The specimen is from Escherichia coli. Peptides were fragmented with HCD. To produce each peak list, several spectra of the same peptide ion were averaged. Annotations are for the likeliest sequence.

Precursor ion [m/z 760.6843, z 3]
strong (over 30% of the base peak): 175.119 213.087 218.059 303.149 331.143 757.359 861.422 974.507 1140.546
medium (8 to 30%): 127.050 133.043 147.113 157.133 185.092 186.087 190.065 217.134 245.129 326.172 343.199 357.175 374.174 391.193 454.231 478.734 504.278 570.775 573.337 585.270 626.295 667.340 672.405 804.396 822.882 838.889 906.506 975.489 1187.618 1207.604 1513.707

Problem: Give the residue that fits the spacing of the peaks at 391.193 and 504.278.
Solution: Peak-to-peak difference 113.085; matches leucine or isoleucine (L/I), residue mass 113.084.

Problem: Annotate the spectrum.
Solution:
| m/z | ion |
|---|---|
| 175.12 | y1 |
| 391.19 | y3 |
| 504.28 | y4 |
| 667.34 | y5 |
| 804.40 | y6 |
| 861.42 | y7 |
| 974.51 | y8 |
| 1187.62 | y10 |
| 838.89 | y14^2 |
| 218.06 | b2 |
| 331.14 | b3 |
| 133.04 | a1 |
| 190.07 | a2 |
| 303.15 | a3 |
| 343.20 | internal GIAT |

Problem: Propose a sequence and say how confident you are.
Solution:
- C[+57.0215]GIATTAC[+57.0215]EENVIGHYITDR (99%)

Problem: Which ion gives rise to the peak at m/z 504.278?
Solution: You are looking at y4 at m/z 504.278, which corresponds to the last 4 residues (ITDR), charge 1+.

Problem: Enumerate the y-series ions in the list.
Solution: y1, y3, y4, y5, y6, y7, y8, y10 and y14.